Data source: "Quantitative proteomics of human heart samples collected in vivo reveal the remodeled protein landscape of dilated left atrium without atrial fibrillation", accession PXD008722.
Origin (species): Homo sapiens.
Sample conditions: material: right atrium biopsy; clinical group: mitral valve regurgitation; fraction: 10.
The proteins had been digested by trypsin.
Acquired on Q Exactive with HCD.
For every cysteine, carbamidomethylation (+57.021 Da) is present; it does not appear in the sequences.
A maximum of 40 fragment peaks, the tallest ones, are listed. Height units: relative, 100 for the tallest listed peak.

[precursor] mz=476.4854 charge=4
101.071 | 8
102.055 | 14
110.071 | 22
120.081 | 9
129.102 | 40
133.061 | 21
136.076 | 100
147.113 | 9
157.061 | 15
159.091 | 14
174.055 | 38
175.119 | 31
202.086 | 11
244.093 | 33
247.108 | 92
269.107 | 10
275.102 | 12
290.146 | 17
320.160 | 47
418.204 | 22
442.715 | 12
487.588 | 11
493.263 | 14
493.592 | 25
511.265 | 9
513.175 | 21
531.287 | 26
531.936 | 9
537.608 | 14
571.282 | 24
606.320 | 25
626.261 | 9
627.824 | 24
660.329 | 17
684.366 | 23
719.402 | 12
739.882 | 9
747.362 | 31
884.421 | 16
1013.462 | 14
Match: EYDQLLKEHSELQDR
Probability: 99%
Chemical formula: C81H127N23O30 | Theoretical neutral mass: 1901.9119 Da | Mass error: +0.3 ppm | Bonds covered: 12 of 14 | Protein match: B-cell receptor-associated protein 29 (BCAP29, Q9UHQ4) | Position in protein: 218-232 | Organism: Homo sapiens | Precursor neutral mass: 1901.912 Da | Residues the ladder does not order: E1-Y2, D3-Q4
Marked peaks:
- 136.076: imm. Y
- 244.093: int DQ
- 175.119: y1
- 747.362: y6
- 531.287: y4
- 571.282: y9 2+
- 627.824: y10 2+
- 684.366: y11 2+
- 418.204: y3
- 110.071: imm. H
- 290.146: y2
- 660.329: y5
- 884.421: y7
- 537.608: y13 3+
- 1013.462: y8
- 102.055: a1
- 442.715: y7 2+
- 275.102: b2-H2O
- 739.882: y12-NH3 2+
- 101.071: imm. Q
Another precursor seems to contribute: MHEDINEEWISDKTR, 4+, precursor 476.47. Ions: b2 269.107, b4 513.175, y5 606.320, b5 626.261, y6 719.402